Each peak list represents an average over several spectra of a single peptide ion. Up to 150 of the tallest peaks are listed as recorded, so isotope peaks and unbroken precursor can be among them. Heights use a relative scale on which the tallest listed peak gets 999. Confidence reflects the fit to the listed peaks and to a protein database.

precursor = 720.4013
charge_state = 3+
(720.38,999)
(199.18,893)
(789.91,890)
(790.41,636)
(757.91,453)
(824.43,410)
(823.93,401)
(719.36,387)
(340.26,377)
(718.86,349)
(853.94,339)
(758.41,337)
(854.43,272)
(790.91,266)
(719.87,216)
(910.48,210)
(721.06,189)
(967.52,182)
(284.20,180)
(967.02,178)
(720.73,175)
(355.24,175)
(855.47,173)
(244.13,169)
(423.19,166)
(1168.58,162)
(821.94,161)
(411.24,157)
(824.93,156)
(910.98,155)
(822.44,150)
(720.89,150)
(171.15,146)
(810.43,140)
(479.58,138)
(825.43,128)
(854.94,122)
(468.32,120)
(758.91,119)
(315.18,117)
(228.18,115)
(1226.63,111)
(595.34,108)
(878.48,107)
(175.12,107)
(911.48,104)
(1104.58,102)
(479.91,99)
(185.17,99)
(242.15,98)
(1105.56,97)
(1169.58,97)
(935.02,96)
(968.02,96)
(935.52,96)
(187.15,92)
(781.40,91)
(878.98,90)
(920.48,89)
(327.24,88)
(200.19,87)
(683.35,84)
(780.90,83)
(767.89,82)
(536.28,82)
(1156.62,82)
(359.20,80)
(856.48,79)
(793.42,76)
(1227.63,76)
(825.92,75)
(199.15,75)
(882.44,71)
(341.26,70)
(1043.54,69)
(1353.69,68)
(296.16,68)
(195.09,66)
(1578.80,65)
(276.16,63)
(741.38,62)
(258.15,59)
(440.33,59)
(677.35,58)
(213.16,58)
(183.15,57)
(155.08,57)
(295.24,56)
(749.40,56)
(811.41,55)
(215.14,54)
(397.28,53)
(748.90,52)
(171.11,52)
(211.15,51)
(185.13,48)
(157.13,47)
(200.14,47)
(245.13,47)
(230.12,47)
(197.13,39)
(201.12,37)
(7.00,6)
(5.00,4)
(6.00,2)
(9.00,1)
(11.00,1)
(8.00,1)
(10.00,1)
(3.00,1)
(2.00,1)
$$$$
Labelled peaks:
276.16 → y2 +EK
423.19 → y3 +M(ox)
536.28 → y4 +I
683.35 → y5 +F
811.41 → y6 +Q
882.44 → y7 +A
1168.58 → y10 +GTQ
1353.69 → y12 +GK
677.35 → y12^2
741.38 → y14^2 +GA
1578.80 → y15 +P
789.91 → y15^2
853.94 → y17^2 +GA
910.48 → y18^2 +L
967.02 → y19^2 +L
340.26 → b3 +IIL
258.15 → y2-H2O
359.20 → y3-CH4SO
1104.58 → y10-CH4SO
757.91 → y15-CH4SO^2
780.90 → y15-H2O^2
781.40 → y15-NH3^2
821.94 → y17-CH4SO^2
878.48 → y18-CH4SO^2
935.02 → y19-CH4SO^2
199.18 → a2
155.08 → internal-PG
171.11 → internal-LG
230.12 → internal-TQ
242.15 → internal-LGA
284.20 → internal-LLG
355.24 → internal-LLGA
397.28 → internal-ILLG
411.24 → internal-PGAGK
200.19 → a2 iso1
341.26 → b3 iso1
758.41 → y15-CH4SO^2 iso1
758.91 → y15-CH4SO^2 iso2
790.41 → y15^2 iso1
790.91 → y15^2 iso2
822.44 → y17-CH4SO^2 iso1
854.43 → y17^2 iso1
854.94 → y17^2 iso2
878.98 → y18-CH4SO^2 iso1
910.98 → y18^2 iso1
911.48 → y18^2 iso2
935.52 → y19-CH4SO^2 iso1
967.52 → y19^2 iso1
968.02 → y19^2 iso2
1169.58 → y10 iso1
Match: IILLGAPGAGKGTQAQFIM(ox)EK (confidence 99%)
PTMs: oxidation on M19
Monoisotopic mass: 2158.1820 Da
Matched intensity: 55%
Organism: Escherichia coli

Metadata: Sample from Escherichia coli. Fragmented by HCD.